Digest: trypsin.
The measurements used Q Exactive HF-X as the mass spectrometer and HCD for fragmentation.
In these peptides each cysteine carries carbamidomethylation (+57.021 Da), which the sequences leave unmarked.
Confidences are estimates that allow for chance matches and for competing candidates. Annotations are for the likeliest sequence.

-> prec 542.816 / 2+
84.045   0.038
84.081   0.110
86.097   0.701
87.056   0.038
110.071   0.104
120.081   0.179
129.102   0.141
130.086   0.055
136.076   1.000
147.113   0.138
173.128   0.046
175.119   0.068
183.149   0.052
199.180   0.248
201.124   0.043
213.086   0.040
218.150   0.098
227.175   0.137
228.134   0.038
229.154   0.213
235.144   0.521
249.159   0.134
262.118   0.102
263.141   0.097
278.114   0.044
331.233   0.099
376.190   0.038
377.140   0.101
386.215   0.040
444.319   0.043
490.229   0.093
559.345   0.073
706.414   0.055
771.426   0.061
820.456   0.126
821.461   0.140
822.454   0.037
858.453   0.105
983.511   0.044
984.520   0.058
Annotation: 84.045 -> immonium E-18 | 84.081 -> immonium K-17 | 86.097 -> immonium L/I | 129.102 -> y1-18 | 130.086 -> y1-17 | 147.113 -> y1 | 199.180 -> a2 | 227.175 -> b2 | 386.215 -> y7^2 | 559.345 -> y5 | 771.426 -> y7 | 858.453 -> y8
Proposed peptide: LLSPDLLEGK - 90%
Modifications: none; Chemical formula: C49H85N11O16; Explained intensity: 34%; Bonds covered: 4 of 9; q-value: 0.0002; Measured neutral mass: 1083.617 Da; Order not shown by the fragments: P4-D5, L6-G9